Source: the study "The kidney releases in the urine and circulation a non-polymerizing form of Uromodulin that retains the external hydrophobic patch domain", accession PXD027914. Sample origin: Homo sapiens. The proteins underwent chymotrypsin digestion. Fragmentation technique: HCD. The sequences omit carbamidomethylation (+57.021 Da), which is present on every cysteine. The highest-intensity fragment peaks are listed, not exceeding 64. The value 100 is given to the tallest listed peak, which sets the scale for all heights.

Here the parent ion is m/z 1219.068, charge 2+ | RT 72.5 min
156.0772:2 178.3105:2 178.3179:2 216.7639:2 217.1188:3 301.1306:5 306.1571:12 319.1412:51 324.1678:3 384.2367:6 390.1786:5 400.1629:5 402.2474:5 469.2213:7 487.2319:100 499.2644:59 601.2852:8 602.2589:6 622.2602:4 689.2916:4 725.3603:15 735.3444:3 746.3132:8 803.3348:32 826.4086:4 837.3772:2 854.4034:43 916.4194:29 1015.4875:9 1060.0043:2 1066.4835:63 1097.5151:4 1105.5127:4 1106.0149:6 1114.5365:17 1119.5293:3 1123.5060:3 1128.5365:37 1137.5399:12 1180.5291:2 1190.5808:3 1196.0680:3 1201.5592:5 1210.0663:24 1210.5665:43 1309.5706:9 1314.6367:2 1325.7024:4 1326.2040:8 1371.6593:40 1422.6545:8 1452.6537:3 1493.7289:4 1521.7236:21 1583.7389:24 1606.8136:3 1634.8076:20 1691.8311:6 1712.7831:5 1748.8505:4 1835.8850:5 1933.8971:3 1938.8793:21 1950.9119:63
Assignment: LNRDPEEPDGGELVLGGSDPAHY
Assignment confidence: 99%
Modified residues: none | Elemental formula: C104H157N29O39 | Calculated mass: 2436.1193 Da | Bond coverage: 19 of 22 | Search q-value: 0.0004 | Precursor neutral mass: 2436.121 Da | Residues the ladder does not order: L1-N2, P5-E6, P8-D9
Labelled peaks: 301.1306 -> y(2)-H2O; 306.1571 -> internal PAH; 319.1412 -> y(2); 384.2367 -> b(3); 390.1786 -> y(3); 469.2213 -> y(4)-H2O; 487.2319 -> y(4); 499.2644 -> b(4); 602.2589 -> y(5); 689.2916 -> y(6); 725.3603 -> b(6); 746.3132 -> y(7); 803.3348 -> y(8); 826.4086 -> a(7); 837.3772 -> b(7)-NH3; 854.4034 -> b(7); 916.4194 -> y(9); 1015.4875 -> y(10); 1060.0043 -> b(21)²⁺; 1066.4835 -> b(9); 1105.5127 -> y(21)²⁺; 1106.0149 -> y(21)²⁺ M+1; 1119.5293 -> b(22)-H2O²⁺; 1123.5060 -> b(10); 1128.5365 -> b(22)²⁺; 1180.5291 -> b(11); 1210.0663 -> prec-H2O²⁺; 1210.5665 -> prec-NH3²⁺; 1309.5706 -> b(12); 1314.6367 -> y(13); 1371.6593 -> y(14); 1422.6545 -> b(13); 1493.7289 -> a(14); 1521.7236 -> b(14); 1583.7389 -> y(16); 1606.8136 -> a(15); 1634.8076 -> b(15); 1691.8311 -> b(16); 1712.7831 -> y(17); 1748.8505 -> b(17); 1835.8850 -> b(18); 1933.8971 -> b(19)-NH3; 1938.8793 -> y(19); 1950.9119 -> b(19)